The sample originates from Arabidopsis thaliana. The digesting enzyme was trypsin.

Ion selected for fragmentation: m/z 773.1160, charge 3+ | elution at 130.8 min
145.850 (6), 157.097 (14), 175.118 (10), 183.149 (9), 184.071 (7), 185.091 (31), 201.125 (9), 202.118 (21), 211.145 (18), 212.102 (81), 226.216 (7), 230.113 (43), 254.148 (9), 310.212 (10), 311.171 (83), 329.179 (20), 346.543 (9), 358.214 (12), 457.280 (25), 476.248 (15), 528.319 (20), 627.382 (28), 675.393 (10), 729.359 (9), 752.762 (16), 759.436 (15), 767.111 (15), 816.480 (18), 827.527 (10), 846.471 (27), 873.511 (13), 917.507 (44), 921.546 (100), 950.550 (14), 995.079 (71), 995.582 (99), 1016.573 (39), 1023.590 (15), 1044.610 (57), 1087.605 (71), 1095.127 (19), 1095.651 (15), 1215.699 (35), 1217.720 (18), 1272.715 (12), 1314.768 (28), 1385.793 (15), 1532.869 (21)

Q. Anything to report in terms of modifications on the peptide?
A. Yes. To be listed: carbamidomethylation on the N-terminus.

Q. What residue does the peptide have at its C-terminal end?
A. Arginine, R.

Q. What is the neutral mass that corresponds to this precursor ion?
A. Mass (neutral) 2316.326 Da, computed as (m/z − 1.00728) × 3.

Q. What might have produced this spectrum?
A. {"[Carbamidomethyl]-ATVFPLVFAVKAVASGSVEVIR": "probable"}

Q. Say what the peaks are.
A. y1 at 175.118, y7 at 759.436, y8 at 846.471, y9 at 917.507, y10 at 1016.573, y11 at 1087.605, y12 at 1215.699, y13 at 1314.768, y14 at 1385.793, y15 at 1532.869, y16(2+) at 816.480, y18(2+) at 921.546, y19(2+) at 995.079, y20(2+) at 1044.610, y21(2+) at 1095.127, b2 at 230.113, b3 at 329.179, b4 at 476.248, b2-H2O at 212.102, b3-H2O at 311.171, a2 at 202.118, precursor-H2O(3+) at 767.111, internal PL-CO at 183.149, internal PL at 211.145, internal PLV at 310.212, internal FPL at 358.214, internal VFPL at 457.280, internal PLVFA at 528.319, internal PLVFAV at 627.382, y19(2+) M+1 at 995.582

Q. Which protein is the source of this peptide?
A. Protein TPLATE (TPLATE, F4J8D3), residues 250 to 271 (shared; other genes: 1).